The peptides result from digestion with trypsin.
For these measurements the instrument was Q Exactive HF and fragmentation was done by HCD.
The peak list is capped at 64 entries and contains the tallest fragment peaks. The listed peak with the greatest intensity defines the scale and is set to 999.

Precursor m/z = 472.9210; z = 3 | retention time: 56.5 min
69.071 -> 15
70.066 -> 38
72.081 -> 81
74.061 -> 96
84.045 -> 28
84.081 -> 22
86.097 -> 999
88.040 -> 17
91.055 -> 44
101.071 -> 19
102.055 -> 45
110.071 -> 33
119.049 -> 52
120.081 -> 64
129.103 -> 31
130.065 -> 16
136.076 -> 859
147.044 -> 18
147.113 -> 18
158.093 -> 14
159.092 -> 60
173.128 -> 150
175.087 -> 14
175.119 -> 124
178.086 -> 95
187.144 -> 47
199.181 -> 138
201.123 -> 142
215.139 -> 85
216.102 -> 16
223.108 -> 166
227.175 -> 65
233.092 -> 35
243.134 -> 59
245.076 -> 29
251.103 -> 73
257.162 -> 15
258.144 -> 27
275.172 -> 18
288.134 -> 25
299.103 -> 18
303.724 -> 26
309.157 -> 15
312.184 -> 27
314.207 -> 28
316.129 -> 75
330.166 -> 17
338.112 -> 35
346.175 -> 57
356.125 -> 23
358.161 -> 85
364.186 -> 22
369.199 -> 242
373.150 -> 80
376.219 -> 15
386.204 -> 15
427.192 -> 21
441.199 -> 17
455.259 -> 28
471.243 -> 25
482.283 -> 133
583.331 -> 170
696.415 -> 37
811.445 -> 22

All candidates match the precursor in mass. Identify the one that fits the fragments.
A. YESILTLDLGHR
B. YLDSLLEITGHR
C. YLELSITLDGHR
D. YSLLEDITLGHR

D - YSLLEDITLGHR. Matched b and y fragment ions: 4 for A, 3 for B, 3 for C and 8 for D.

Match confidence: 0.99
Fragment ions:
T immonium: 74.061
E-H2O immonium: 84.045
L/I immonium: 86.097
D immonium: 88.040
E immonium: 102.055
H immonium: 110.071
Y immonium: 136.076
y1-NH3: 158.093
SL-CO internal: 173.128
y1: 175.119
IT-CO internal: 187.144
LL-CO internal: 199.181
SL internal: 201.123
IT internal: 215.139
a2: 223.108
LL internal: 227.175
b2-H2O: 233.092
LE internal: 243.134
ED internal: 245.076
b2: 251.103
SLL internal: 314.207
DIT internal: 330.166
b3-H2O: 346.175
LED internal: 358.161
b3: 364.186
y3: 369.199
LLED internal: 471.243
y4: 482.283
y5: 583.331
y6: 696.415
y7: 811.445